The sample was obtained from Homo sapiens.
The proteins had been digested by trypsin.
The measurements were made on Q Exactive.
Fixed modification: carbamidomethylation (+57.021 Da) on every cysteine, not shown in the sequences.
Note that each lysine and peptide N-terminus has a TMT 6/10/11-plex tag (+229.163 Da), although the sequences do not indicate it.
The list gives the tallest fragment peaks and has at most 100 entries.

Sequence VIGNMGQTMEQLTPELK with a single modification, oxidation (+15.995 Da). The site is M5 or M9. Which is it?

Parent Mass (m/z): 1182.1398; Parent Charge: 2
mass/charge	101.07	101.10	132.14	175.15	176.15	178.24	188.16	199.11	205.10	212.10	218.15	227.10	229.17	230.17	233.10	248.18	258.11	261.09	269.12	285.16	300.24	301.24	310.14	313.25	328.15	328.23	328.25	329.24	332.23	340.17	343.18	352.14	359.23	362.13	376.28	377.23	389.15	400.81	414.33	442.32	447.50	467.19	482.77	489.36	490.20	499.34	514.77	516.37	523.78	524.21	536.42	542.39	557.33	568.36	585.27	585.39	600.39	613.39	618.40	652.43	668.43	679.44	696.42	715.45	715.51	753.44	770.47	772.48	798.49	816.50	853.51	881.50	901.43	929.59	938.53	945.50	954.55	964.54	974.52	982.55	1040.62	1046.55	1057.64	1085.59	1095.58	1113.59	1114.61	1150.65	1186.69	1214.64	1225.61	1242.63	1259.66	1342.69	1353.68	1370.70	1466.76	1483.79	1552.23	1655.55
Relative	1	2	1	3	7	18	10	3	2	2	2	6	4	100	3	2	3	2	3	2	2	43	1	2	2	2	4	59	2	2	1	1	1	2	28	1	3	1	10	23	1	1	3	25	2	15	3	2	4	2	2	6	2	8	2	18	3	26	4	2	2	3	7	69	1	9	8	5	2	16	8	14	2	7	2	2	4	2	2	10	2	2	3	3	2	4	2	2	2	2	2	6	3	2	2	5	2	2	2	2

So it is M5: VIGNM[Oxidation]GQTMEQLTPELK. The assignment to M5 agrees with b7+ at 945.50 and b8+ at 1046.55, while the assignment to M9 does not.

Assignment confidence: 99%
Identified fragments:
- internal-TP, 199.11
- internal-TM-CO, 205.10
- internal-PE, 227.10
- cleaved tag, 230.17
- internal-TM, 233.10
- internal-EQ, 258.11
- internal-ME, 261.09
- internal-IGN, 285.16
- a1+, 301.24
- internal-TPE-H2O, 310.14
- internal-TPE, 328.15
- b1+, 329.24
- y1+, 376.28
- internal-MEQ, 389.15
- a2+, 414.33
- b2+, 442.32
- y2+, 489.36
- internal-QTME, 490.20
- b3+, 499.34
- a4+, 585.39
- y3-H2O+, 600.39
- b4+, 613.39
- y3+, 618.40
- b5-CH4SO+, 696.42
- y4+, 715.45
- b6-CH4SO+, 753.44
- y5-H2O+, 798.49
- y5+, 816.50
- b7-CH4SO+, 881.50
- y6+, 929.59
- b7+, 945.50
- b8-CH4SO+, 982.55
- y7-NH3+, 1040.62
- b8+, 1046.55
- y7+, 1057.64
- b9-CH4SO+, 1113.59
- y8+, 1186.69
- b10-CH4SO+, 1242.63
- b11-CH4SO+, 1370.70